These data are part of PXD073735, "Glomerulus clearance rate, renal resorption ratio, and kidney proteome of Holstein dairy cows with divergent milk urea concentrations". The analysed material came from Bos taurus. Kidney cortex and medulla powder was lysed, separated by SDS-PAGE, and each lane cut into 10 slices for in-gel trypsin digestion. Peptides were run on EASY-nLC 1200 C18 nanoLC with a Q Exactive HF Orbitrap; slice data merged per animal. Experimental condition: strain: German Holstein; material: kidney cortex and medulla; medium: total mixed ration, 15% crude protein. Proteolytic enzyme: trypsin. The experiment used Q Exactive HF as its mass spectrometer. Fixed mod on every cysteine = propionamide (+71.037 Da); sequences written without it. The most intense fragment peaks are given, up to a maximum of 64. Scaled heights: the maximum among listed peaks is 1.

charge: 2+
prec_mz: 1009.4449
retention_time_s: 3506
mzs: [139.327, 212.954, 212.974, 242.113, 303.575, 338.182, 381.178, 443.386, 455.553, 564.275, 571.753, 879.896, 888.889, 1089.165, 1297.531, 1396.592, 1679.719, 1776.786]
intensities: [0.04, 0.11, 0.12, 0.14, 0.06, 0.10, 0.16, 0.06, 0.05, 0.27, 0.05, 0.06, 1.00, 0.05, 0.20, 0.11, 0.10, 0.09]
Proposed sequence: (ac)-AQPPADVSEDDCLPEYR
Assignment confidence: strong, 90%
Chemical formula: C85H128N22O33S
Calculated monoisotopic mass: 2016.8735 Da
Precursor mass error: +0.9 ppm
Explained intensity: 81%
From protein: Peroxisomal 2,4-dienoyl-CoA reductase [(3E)-enoyl-CoA-producing] (DECR2, Q3ZBW6)
Residues: 2-18
Taxon: Bos taurus
Residues the ladder does not order: A1-Q2, P4-D6, S8-L13, P14-E15, Y16-R17
Ions assigned: 242.113 b2; 338.182 y2; 381.178 int PPAD; 564.275 y4; 879.896 y15-H2O++; 888.889 y15++; 1297.531 y10; 1396.592 y11; 1679.719 y14; 1776.786 y15